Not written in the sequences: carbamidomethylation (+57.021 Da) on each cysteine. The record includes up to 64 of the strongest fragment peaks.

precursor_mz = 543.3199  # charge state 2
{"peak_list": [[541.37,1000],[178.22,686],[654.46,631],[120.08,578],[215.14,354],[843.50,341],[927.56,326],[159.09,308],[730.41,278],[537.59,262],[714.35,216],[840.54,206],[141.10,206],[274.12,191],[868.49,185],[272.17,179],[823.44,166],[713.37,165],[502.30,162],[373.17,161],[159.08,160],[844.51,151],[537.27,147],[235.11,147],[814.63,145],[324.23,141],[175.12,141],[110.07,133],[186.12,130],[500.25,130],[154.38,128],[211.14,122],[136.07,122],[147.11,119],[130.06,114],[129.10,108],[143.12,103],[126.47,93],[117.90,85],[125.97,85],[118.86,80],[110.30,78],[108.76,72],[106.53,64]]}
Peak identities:
* 129.10 = y1-H2O
* 147.11 = y1
* 159.08 = b2
* 159.09 = W immonium
* 324.23 = int(LPL)
* 541.37 = y5
* 654.46 = y6
* 840.54 = y7
* 868.49 = b8
* 927.56 = y8
Sequence: ASSWLPLLAK [almost certain, 99%]
Theoretical neutral mass: 1084.6281 Da | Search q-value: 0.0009 | From protein: Secreted frizzled-related protein 5 (SFRP5, Q5T4F7) | Organism: Homo sapiens | Measured neutral mass: 1084.625 Da

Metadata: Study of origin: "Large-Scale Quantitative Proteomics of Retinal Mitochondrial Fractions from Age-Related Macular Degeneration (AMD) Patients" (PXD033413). The sample was obtained from Homo sapiens. Sample conditions: material: retinal pigment epithelium, organelle-enriched fraction; clinical group: no AMD (Minnesota Grading System stage 1). Proteins were subjected to digestion with trypsin. Measured on Orbitrap Fusion Lumos.